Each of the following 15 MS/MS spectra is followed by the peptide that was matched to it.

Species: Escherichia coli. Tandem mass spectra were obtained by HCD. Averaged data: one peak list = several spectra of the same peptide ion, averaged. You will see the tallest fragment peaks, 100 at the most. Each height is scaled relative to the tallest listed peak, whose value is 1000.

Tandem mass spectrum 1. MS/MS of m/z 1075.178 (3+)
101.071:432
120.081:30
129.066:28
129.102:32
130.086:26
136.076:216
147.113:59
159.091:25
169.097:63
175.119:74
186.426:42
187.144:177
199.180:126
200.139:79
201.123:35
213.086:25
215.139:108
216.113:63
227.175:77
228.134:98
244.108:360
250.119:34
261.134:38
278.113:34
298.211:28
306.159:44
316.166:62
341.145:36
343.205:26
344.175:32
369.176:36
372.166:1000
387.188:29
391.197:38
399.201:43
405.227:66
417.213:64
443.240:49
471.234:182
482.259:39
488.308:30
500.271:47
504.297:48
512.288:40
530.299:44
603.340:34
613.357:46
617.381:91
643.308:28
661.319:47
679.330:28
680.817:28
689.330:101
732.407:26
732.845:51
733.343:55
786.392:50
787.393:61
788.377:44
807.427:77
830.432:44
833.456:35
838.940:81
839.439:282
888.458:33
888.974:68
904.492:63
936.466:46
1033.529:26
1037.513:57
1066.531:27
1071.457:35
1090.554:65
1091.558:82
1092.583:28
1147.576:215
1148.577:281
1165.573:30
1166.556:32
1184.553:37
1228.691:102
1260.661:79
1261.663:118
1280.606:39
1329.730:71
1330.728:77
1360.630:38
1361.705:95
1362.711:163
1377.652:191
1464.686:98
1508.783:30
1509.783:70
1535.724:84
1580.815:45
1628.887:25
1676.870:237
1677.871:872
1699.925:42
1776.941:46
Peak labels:
| m/z | ion |
|---|---|
| 147.113 | y1 +K |
| 187.144 | y3^2 +LI |
| 488.308 | y4 +D |
| 603.340 | y5 +D |
| 807.427 | y7 +GF |
| 936.466 | y8 +E |
| 1037.513 | y9 +T |
| 1165.573 | y10 +Q |
| 1280.606 | y11 +D |
| 1377.652 | y12 +P |
| 689.330 | y12^2 |
| 1464.686 | y13 +S |
| 732.845 | y13^2 |
| 1535.724 | y14 +A |
| 215.139 | b2 +TI |
| 679.330 | b6 |
| 1071.457 | b9 +YND |
| 1184.553 | b10 +L |
| 129.102 | y1-H2O |
| 130.086 | y1-NH3 |
| 1360.630 | y12-NH3 |
| 680.817 | y12-NH3^2 |
| 661.319 | b6-H2O |
| 341.145 | internal PDQ |
| 101.071 | imm(Q) |
| 120.081 | imm(F) |
| 136.076 | imm(Y) |
| 733.343 | y13^2 iso1 |
Putative peptide: TIYDSVYNDLIN[Deamidated]YLASPDQTEGFDDLIK (98%)

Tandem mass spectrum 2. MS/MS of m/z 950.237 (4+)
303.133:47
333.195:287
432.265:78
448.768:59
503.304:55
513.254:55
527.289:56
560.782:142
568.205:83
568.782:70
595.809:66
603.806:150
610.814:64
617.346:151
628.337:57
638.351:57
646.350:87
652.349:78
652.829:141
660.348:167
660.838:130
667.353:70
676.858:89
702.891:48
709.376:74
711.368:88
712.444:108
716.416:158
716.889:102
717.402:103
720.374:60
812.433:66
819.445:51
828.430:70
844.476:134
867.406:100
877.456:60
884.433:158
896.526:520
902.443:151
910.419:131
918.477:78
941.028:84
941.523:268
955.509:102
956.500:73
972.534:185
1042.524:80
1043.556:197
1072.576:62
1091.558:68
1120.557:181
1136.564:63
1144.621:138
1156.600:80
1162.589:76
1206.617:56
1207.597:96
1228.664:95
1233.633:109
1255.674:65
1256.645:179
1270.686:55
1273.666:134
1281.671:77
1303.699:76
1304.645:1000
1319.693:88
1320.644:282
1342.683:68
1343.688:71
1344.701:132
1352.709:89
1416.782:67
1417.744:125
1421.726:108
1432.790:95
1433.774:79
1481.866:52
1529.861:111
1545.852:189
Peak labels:
| m/z | ion |
|---|---|
| 333.195 | y2 +WK |
| 432.265 | y3 +V |
| 503.304 | y4 +A |
| 617.346 | y5 +N |
| 716.416 | y6 +V |
| 844.476 | y7 +Q |
| 972.534 | y8 +Q |
| 1144.621 | y10 +TA |
| 1273.666 | y11 +E |
| 1344.701 | y12 +A |
| 303.133 | b3 +TSN |
| 902.443 | b8 |
| 1042.524 | b18^2 |
| 955.509 | y8-NH3 |
| 1256.645 | y11-NH3 |
| 628.337 | y11-H2O^2 |
| 884.433 | b8-H2O |
| 1162.589 | b21-NH3^2 |
| 709.376 | internal PEQRPT |
| 956.500 | y8-NH3 iso1 |
Putative peptide: TSNWAQTLPPEQRPTFTQVASLAETAQQVNAVWK (90%)

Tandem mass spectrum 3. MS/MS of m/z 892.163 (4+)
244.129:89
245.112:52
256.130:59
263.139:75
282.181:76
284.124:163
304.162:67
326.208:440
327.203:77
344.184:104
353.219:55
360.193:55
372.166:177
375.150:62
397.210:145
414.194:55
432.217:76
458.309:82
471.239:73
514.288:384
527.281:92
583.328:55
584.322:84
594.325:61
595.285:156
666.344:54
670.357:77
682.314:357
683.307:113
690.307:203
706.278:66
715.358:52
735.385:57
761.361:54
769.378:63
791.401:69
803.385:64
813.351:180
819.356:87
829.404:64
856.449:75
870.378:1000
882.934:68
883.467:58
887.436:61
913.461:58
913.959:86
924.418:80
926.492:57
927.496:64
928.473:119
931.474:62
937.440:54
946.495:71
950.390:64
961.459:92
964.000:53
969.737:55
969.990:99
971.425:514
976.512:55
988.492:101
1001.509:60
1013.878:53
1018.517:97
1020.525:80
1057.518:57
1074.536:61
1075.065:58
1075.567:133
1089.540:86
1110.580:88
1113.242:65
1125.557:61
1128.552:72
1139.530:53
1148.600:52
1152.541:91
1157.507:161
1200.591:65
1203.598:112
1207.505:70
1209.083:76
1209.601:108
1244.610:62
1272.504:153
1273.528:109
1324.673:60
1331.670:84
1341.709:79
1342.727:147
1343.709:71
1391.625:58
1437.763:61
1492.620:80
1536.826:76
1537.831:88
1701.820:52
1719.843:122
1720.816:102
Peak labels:
| m/z | ion |
|---|---|
| 304.162 | y2 +ER |
| 432.217 | y3 +Q |
| 595.285 | y4 +Y |
| 682.314 | y5 +S |
| 813.351 | y6 +M |
| 870.378 | y7 +G |
| 971.425 | y8 +T |
| 1157.507 | y9 +W |
| 1272.504 | y10 +D |
| 1492.620 | y12 +GY |
| 375.150 | b4 |
| 706.278 | b7 +AME |
| 819.356 | b8 +L |
| 950.390 | b9 +M |
| 1207.505 | b11 +EQ |
| 1391.625 | b13 +LA |
| 1719.843 | b16 +SKL |
| 1701.820 | b16-H2O |
| 1057.518 | b21-NH3^2 |
| 256.130 | internal PTG |
| 683.307 | y5 iso1 |
| 1273.528 | y10 iso1 |
Putative peptide: STGEAMELMEQLASKLPTGVGYDWTGMSYQER (99%)

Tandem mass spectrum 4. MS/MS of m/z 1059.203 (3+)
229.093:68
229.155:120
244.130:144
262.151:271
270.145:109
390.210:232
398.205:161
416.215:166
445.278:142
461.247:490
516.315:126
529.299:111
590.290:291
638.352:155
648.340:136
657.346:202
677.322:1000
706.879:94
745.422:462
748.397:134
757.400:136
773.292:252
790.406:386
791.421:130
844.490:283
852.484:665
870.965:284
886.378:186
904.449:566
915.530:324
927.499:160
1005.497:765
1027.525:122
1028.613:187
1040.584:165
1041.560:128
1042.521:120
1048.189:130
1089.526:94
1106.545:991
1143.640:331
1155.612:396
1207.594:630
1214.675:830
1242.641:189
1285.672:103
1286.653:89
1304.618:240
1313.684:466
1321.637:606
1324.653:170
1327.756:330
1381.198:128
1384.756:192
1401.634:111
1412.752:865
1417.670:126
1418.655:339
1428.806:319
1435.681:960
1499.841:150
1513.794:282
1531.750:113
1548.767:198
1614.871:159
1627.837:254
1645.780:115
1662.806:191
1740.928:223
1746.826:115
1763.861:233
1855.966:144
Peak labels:
| m/z | ion |
|---|---|
| 262.151 | y2 +SR |
| 390.210 | y3 +Q |
| 461.247 | y4 +A |
| 590.290 | y5 +E |
| 677.322 | y6 +S |
| 790.406 | y7 +L |
| 904.449 | y8 +N |
| 1005.497 | y9 +T |
| 1106.545 | y10 +T |
| 1207.594 | y11 +T |
| 1321.637 | y12 +N |
| 1435.681 | y13 +N |
| 1548.767 | y14 +L |
| 1662.806 | y15 +N |
| 1763.861 | y16 +T |
| 416.215 | b5 |
| 529.299 | b6 +I |
| 927.499 | b9 +QNR |
| 1040.584 | b10 +L |
| 1155.612 | b11 +D |
| 1242.641 | b12 +S |
| 1313.684 | b13 +A |
| 1412.752 | b14 +V |
| 706.879 | b14^2 |
| 1513.794 | b15 +T |
| 757.400 | b15^2 |
| 1627.837 | b16 +N |
| 1740.928 | b17 +L |
| 870.965 | b17^2 |
| 1089.526 | y10-NH3 |
| 1304.618 | y12-NH3 |
| 1417.670 | y13-H2O |
| 1418.655 | y13-NH3 |
| 1645.780 | y15-NH3 |
| 1746.826 | y16-NH3 |
| 270.145 | b3-H2O |
| 398.205 | b5-H2O |
| 648.340 | b13-H2O^2 |
| 748.397 | b15-H2O^2 |
| 1285.672 | a13 |
| 1384.756 | a14 |
| 229.093 | internal NN |
| 791.421 | y7 iso1 |
Putative peptide: SSLGAIQNRLDSAVTNLNNTTTNLSEAQSR (99%)

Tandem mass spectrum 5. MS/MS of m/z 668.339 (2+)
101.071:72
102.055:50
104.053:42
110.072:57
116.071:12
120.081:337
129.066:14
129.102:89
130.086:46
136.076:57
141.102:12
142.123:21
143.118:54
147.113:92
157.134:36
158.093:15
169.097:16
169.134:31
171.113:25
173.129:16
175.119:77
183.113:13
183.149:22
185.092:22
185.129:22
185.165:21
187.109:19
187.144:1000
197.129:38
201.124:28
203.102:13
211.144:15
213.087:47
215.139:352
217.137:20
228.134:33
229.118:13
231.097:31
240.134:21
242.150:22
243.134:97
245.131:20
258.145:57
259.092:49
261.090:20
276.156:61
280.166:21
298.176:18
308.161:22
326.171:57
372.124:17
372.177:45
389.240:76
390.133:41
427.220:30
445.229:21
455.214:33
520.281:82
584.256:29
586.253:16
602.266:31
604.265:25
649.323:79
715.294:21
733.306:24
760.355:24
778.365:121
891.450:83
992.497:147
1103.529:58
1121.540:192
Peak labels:
| m/z | ion |
|---|---|
| 147.113 | y1 +K |
| 276.156 | y2 +E |
| 389.240 | y3 +L |
| 520.281 | y4 +M |
| 649.323 | y5 +E |
| 778.365 | y6 +E |
| 891.450 | y7 +L |
| 992.497 | y8 +T |
| 1121.540 | y9 +E |
| 215.139 | b2 +TL |
| 445.229 | b4 +ET |
| 129.102 | y1-H2O |
| 130.086 | y1-NH3 |
| 258.145 | y2-H2O |
| 760.355 | y6-H2O |
| 1103.529 | y9-H2O |
| 197.129 | b2-H2O |
| 326.171 | b3-H2O |
| 427.220 | b4-H2O |
| 187.144 | a2 |
| 203.102 | internal ET-CO |
| 213.087 | internal ET-H2O |
| 217.137 | internal ML-CO |
| 231.097 | internal ET |
| 243.134 | internal LE |
| 245.131 | internal ML |
| 259.092 | internal EE |
| 261.090 | internal EM |
| 372.124 | internal EEM-H2O |
| 372.177 | internal LEE |
| 390.133 | internal EEM |
| 102.055 | imm(E) |
| 104.053 | imm(M) |
Putative peptide: TLETLEEMLEK (99%)

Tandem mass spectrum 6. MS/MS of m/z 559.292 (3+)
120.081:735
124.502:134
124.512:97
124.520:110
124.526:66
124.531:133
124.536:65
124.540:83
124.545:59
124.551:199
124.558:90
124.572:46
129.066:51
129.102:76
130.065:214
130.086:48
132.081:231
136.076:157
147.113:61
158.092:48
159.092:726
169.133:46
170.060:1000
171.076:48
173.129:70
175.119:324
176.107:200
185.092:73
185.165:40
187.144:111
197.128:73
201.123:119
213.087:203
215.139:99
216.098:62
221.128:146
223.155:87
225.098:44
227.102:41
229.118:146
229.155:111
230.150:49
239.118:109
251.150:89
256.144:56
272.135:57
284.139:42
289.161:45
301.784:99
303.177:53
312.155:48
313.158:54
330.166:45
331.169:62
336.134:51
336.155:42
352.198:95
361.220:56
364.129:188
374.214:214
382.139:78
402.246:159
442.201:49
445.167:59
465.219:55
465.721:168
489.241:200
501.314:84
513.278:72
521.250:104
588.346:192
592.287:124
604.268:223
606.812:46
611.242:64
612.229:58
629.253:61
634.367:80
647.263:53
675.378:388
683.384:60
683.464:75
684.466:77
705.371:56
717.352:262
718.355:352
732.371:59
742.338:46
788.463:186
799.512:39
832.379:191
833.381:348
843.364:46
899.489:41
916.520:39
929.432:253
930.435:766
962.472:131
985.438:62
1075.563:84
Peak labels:
| m/z | ion |
|---|---|
| 175.119 | y1 +R |
| 289.161 | y2 +N |
| 402.246 | y3 +L |
| 501.314 | y4 +V |
| 588.346 | y5 +S |
| 675.378 | y6 +S |
| 788.463 | y7 +L |
| 916.520 | y8 +Q |
| 216.098 | b2 +TN |
| 445.167 | b4 +ND |
| 647.263 | b6 +TT |
| 158.092 | y1-NH3 |
| 272.135 | y2-NH3 |
| 899.489 | y8-NH3 |
| 629.253 | b6-H2O |
| 742.338 | b7-H2O |
Putative peptide: TNNDTTLQLSSVLNR (90%)

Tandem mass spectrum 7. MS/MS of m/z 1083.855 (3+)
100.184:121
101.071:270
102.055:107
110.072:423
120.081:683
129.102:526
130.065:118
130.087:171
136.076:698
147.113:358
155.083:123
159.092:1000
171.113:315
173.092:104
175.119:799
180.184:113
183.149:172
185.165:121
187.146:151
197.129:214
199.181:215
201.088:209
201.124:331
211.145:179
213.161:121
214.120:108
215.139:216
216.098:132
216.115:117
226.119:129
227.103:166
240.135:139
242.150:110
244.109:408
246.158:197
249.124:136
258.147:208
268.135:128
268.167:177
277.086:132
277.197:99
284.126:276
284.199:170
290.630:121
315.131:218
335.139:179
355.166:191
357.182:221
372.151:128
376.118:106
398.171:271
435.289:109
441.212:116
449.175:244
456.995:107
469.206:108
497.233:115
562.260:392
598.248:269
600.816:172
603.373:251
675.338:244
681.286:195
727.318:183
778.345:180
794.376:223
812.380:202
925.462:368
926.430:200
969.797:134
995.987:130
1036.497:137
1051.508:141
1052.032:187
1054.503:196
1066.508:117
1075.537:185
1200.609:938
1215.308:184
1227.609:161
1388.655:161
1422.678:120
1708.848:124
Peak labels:
| m/z | ion |
|---|---|
| 147.113 | y1 +K |
| 603.373 | y5 |
| 1200.609 | y11 |
| 600.816 | y11^2 |
| 1066.508 | y19^2 |
| 173.092 | b2 +TA |
| 449.175 | b4 +EM[Oxidation] |
| 562.260 | b5 +L |
| 675.338 | b6 +L |
| 129.102 | y1-H2O |
| 130.087 | y1-NH3 |
| 258.147 | y2-H2O |
| 130.065 | y2-NH3^2 |
| 155.083 | b2-H2O |
| 284.126 | b3-H2O |
| 925.462 | b9-CH4SO |
| 1054.503 | b10-CH4SO |
| 284.199 | internal LLG |
| 315.131 | internal GEQ |
| 372.151 | internal GENA |
| 398.171 | internal PGEN |
| 469.206 | internal PGENA |
| 598.248 | internal PGENAE |
| 101.071 | imm(Q) |
| 102.055 | imm(E) |
| 120.081 | imm(F) |
| 159.092 | imm(W) |
Putative peptide: TAEM[Oxidation]LLGEQEN[Deamidated]VGWIDFVPGENAETLIEK (90%)

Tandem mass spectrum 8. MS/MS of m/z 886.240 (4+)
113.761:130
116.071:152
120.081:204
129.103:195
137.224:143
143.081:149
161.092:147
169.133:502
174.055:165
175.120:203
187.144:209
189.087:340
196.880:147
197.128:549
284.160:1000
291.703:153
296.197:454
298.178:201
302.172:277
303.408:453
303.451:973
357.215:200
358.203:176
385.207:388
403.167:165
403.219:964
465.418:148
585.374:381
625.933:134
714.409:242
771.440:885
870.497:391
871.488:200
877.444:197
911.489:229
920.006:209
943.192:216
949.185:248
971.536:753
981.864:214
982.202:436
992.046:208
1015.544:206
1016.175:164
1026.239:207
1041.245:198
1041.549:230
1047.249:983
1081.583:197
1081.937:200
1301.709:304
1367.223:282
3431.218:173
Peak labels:
| m/z | ion |
|---|---|
| 175.120 | y1 +R |
| 585.374 | y5 |
| 714.409 | y6 +E |
| 771.440 | y7 +G |
| 870.497 | y8 +V |
| 1301.709 | y13 |
| 981.864 | y27^3 |
| 1047.249 | y29^3 +PV |
| 189.087 | b2 +ST |
| 302.172 | b3 +L |
| 403.219 | b4 +T |
| 284.160 | b3-H2O |
| 385.207 | b4-H2O |
| 161.092 | a2 |
| 169.133 | internal PV-CO |
| 197.128 | internal PV |
| 296.197 | internal PVV |
| 298.178 | internal TPV |
| 357.215 | internal VTVG |
| 871.488 | y8 iso1 |
| 982.202 | y27^3 iso1 |
Putative peptide: STLTPVVISNM[Oxidation]DEIKELIKLSGSVTVGETPVIR (90%)

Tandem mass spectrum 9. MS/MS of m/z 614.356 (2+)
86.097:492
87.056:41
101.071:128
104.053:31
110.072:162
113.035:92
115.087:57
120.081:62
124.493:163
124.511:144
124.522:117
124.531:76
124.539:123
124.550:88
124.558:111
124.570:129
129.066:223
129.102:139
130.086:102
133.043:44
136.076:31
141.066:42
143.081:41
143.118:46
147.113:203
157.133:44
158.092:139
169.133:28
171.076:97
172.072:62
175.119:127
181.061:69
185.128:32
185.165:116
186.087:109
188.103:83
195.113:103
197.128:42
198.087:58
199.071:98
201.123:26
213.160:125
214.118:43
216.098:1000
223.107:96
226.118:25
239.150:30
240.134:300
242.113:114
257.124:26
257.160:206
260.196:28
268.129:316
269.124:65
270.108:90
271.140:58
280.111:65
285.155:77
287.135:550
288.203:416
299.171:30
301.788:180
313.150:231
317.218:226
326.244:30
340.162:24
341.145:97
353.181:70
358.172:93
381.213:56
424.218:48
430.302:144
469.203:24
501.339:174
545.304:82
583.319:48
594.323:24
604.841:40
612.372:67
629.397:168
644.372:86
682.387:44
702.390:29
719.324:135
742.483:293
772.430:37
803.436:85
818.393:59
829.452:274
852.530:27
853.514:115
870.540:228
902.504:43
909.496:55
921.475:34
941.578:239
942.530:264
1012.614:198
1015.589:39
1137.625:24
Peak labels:
| m/z | ion |
|---|---|
| 147.113 | y1 +K |
| 260.196 | y2 +I |
| 317.218 | y3 +G |
| 430.302 | y4 +L |
| 501.339 | y5 +A |
| 629.397 | y6 +Q |
| 742.483 | y7 +L |
| 870.540 | y8 +Q |
| 941.578 | y9 +A |
| 1012.614 | y10 +A |
| 216.098 | b2 +TN |
| 287.135 | b3 +A |
| 358.172 | b4 +A |
| 129.102 | y1-H2O |
| 130.086 | y1-NH3 |
| 612.372 | y6-NH3 |
| 853.514 | y8-NH3 |
| 198.087 | b2-H2O |
| 199.071 | b2-NH3 |
| 269.124 | b3-H2O |
| 270.108 | b3-NH3 |
| 340.162 | b4-H2O |
| 341.145 | b4-NH3 |
| 469.203 | b5-NH3 |
| 188.103 | a2 |
| 115.087 | internal AA-CO |
| 143.081 | internal AA |
| 157.133 | internal AL-CO |
| 158.092 | internal NA-CO |
| 185.128 | internal AL |
| 186.087 | internal NA |
| 257.124 | internal NAA |
| 271.140 | internal AAQ |
| 86.097 | imm(L/I) |
| 87.056 | imm(N) |
| 101.071 | imm(Q) |
Putative peptide: TNAAQLQALGIK (99%)

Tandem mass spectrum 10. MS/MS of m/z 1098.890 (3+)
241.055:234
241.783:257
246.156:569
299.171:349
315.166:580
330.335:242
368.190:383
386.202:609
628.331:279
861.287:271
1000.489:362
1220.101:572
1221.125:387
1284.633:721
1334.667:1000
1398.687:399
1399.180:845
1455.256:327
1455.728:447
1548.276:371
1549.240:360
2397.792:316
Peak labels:
| m/z | ion |
|---|---|
| 246.156 | y2 +AR |
| 1220.101 | y21^2 |
| 1284.633 | y22^2 +E |
| 1398.687 | y24^2 +EV |
| 315.166 | b3 +TVN |
| 386.202 | b4 +A |
| 628.331 | b6 +LE |
| 368.190 | b4-H2O |
| 299.171 | internal NAL |
| 1399.180 | y24^2 iso1 |
Putative peptide: TVNALEVELQAQHNLRDSLENTLTETEAR (90%)

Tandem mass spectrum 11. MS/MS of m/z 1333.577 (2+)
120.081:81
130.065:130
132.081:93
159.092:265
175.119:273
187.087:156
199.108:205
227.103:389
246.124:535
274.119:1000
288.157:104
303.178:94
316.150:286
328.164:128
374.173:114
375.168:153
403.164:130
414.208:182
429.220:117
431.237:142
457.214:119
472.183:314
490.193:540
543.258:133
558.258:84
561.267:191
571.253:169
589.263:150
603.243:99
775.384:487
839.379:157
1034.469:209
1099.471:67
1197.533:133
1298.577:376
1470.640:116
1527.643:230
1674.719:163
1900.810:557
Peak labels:
| m/z | ion |
|---|---|
| 175.119 | y1 +R |
| 303.178 | y2 +Q |
| 431.237 | y3 +Q |
| 839.379 | y6 +NFM[Oxidation] |
| 274.119 | b2 +SW |
| 375.168 | b3 +T |
| 490.193 | b4 +D |
| 589.263 | b5 +V |
| 414.208 | y3-NH3 |
| 775.384 | y6-CH4SO |
| 1034.469 | y9-CH4SO |
| 1197.533 | y10-CH4SO |
| 1298.577 | y11-CH4SO |
| 1470.640 | y13-CH4SO |
| 1527.643 | y14-CH4SO |
| 1674.719 | y15-CH4SO |
| 1900.810 | y17-CH4SO |
| 472.183 | b4-H2O |
| 571.253 | b5-H2O |
| 246.124 | a2 |
| 561.267 | a5 |
| 199.108 | internal PE-CO |
| 227.103 | internal PE |
| 316.150 | internal TDV |
| 374.173 | internal PEF |
| 403.164 | internal WTD |
| 603.243 | internal PEFGGD |
| 120.081 | imm(F) |
| 159.092 | imm(W) |
Putative peptide: SWTDVLPEFGGDTYGSDNFM[Oxidation]QQR (90%)

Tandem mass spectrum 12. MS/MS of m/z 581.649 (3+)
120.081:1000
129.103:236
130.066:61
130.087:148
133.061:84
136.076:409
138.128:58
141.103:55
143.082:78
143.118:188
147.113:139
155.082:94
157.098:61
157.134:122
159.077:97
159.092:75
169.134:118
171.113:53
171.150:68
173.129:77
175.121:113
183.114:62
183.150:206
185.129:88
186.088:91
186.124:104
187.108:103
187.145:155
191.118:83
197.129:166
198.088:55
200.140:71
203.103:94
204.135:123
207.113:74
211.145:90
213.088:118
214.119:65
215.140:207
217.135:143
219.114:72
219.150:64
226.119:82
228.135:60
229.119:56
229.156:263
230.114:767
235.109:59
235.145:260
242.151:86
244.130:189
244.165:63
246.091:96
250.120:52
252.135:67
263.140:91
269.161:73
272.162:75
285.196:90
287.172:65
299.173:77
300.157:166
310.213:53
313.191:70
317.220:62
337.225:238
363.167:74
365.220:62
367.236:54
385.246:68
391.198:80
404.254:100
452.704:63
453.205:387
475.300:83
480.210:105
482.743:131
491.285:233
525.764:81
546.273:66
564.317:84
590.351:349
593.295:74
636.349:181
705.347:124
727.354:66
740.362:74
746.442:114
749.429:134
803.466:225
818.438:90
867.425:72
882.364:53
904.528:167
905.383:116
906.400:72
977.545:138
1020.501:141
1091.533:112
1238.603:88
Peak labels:
| m/z | ion |
|---|---|
| 147.113 | y1 +K |
| 204.135 | y2 +G |
| 317.220 | y3 +L |
| 404.254 | y4 +S |
| 491.285 | y5 +S |
| 590.351 | y6 +V |
| 746.442 | y8 +GV |
| 803.466 | y9 +G |
| 203.103 | b2 +TT |
| 480.210 | b4 +NY |
| 593.295 | b5 +I |
| 740.362 | b6 +F |
| 129.103 | y1-H2O |
| 130.087 | y1-NH3 |
| 186.124 | y2-H2O |
| 187.108 | y2-NH3 |
| 214.119 | internal GGV |
| 313.191 | internal GGVV |
| 391.198 | internal NYI |
| 120.081 | imm(F) |
| 136.076 | imm(Y) |
Putative peptide: TTNYIFVTGGVVSSLGK (99%)

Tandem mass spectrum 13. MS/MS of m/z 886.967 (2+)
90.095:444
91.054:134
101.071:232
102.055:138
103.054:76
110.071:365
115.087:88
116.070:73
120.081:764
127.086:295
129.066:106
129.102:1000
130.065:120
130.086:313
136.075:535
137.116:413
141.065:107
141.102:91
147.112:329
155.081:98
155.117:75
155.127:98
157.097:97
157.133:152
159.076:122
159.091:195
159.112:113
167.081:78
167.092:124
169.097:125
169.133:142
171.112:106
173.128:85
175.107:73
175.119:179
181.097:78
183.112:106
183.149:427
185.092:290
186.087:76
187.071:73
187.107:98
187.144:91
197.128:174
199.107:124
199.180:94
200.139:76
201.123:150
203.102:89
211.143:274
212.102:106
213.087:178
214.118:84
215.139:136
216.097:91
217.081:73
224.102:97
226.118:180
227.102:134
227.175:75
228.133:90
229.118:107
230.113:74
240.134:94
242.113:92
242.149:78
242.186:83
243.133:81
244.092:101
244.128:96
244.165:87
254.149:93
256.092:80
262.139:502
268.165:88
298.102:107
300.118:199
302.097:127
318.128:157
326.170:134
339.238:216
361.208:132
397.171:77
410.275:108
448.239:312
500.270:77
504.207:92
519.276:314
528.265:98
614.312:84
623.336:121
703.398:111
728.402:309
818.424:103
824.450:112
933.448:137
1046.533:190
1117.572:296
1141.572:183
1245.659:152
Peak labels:
| m/z | ion |
|---|---|
| 147.112 | y1 +K |
| 262.139 | y2 +D |
| 361.208 | y3 +V |
| 448.239 | y4 +S |
| 519.276 | y5 +A |
| 703.398 | y7 +AI |
| 818.424 | y8 +D |
| 933.448 | y9 +D |
| 1046.533 | y10 +L |
| 1117.572 | y11 +A |
| 1245.659 | y12 +K |
| 623.336 | y12^2 |
| 728.402 | y14^2 +PL |
| 203.102 | b2 +TT |
| 318.128 | b3 +D |
| 528.265 | b5 +PL |
| 1141.572 | b11 |
| 129.102 | y1-H2O |
| 130.086 | y1-NH3 |
| 244.128 | y2-H2O |
| 185.092 | b2-H2O |
| 300.118 | b3-H2O |
| 397.171 | b4-H2O |
| 175.107 | a2 |
| 500.270 | a5 |
| 302.097 | internal DDA |
| 326.170 | internal DPL |
| 339.238 | internal PLK |
| 410.275 | internal PLKA |
Putative peptide: TTDPLKALDDAIASVDK (99%)

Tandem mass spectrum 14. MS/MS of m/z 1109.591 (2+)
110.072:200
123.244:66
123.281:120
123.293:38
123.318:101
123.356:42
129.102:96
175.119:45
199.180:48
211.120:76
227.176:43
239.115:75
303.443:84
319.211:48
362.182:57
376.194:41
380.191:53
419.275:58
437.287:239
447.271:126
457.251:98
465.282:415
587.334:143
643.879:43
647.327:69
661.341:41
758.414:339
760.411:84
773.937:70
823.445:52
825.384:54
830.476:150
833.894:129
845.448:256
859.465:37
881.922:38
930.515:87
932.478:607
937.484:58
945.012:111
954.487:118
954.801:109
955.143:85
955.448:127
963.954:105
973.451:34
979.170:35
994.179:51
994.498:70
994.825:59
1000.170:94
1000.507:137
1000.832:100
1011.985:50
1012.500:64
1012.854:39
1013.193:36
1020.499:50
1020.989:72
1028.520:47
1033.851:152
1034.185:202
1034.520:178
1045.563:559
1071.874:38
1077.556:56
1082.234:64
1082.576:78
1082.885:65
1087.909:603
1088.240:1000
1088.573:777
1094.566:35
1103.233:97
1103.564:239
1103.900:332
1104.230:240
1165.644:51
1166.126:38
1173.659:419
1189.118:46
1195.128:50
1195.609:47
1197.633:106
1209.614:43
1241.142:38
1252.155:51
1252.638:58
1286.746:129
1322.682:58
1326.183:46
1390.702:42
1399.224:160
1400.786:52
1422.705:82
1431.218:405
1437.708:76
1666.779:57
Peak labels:
| m/z | ion |
|---|---|
| 175.119 | y1 +R |
| 376.194 | y3 +NS |
| 758.414 | y7 |
| 845.448 | y8 +S |
| 932.478 | y9 +S |
| 773.937 | y14^2 |
| 830.476 | y15^2 +I |
| 945.012 | y17^2 +ND |
Putative peptide: TLDNDIM[Oxidation]LIKLSSPATLNSR (99%)

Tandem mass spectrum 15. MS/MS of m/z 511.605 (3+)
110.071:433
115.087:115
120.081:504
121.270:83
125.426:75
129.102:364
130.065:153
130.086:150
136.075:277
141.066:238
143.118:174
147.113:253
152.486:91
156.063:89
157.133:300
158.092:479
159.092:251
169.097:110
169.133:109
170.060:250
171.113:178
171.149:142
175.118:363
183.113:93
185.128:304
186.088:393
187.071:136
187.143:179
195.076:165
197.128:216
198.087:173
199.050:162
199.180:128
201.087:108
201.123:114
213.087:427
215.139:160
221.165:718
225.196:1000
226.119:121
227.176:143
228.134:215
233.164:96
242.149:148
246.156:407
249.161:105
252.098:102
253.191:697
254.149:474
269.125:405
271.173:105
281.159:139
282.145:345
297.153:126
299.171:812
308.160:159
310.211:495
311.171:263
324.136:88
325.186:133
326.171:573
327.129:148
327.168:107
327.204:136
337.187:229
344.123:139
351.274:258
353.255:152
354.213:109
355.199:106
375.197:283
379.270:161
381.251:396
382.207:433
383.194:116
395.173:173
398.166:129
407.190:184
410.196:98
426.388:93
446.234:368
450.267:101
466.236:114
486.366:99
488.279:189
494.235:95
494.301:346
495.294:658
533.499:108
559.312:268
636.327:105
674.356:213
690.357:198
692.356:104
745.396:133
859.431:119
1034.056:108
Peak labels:
| m/z | ion |
|---|---|
| 175.118 | y1 +R |
| 246.156 | y2 +A |
| 375.197 | y3 +E |
| 674.356 | y5 +WL |
| 745.396 | y6 +A |
| 488.279 | b4 |
| 559.312 | b5 +A |
| 859.431 | b8 +TQA |
| 158.092 | y1-NH3 |
| 636.327 | y11-H2O^2 |
| 159.092 | imm(W) |
Putative peptide: SRLMATQAWLEAR (90%)